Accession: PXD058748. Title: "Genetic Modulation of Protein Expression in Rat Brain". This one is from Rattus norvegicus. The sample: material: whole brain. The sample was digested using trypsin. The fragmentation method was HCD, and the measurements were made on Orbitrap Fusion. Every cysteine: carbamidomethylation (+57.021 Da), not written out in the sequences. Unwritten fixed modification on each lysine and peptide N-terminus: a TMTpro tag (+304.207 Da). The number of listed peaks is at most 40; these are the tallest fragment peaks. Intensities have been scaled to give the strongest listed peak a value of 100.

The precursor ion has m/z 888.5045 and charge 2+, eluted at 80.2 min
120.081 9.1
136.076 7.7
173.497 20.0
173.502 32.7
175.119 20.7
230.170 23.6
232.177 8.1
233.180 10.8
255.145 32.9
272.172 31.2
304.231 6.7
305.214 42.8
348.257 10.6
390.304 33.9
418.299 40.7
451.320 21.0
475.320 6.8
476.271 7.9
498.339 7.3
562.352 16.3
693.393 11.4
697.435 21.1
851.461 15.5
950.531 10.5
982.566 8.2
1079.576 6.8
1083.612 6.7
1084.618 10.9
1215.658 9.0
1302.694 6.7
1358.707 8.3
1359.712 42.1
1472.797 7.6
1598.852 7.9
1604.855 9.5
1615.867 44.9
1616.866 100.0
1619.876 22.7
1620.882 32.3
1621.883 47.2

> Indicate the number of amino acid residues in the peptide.
14 amino acid residues.

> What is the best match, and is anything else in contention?
IGSMTGVEQALLPR, very strong

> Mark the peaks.
305.214: cleaved tag | 418.299: b1 | 390.304: a1 | 255.145: y2-NH3 | 272.172: y2 | 697.435: y6 | 175.119: y1 | 562.352: b3 | 851.461: b6 | 693.393: b4 | 950.531: b7 | 1358.707: y13 | 982.566: y9 | 498.339: y4 | 1079.576: b8 | 475.320: b2 | 1083.612: y10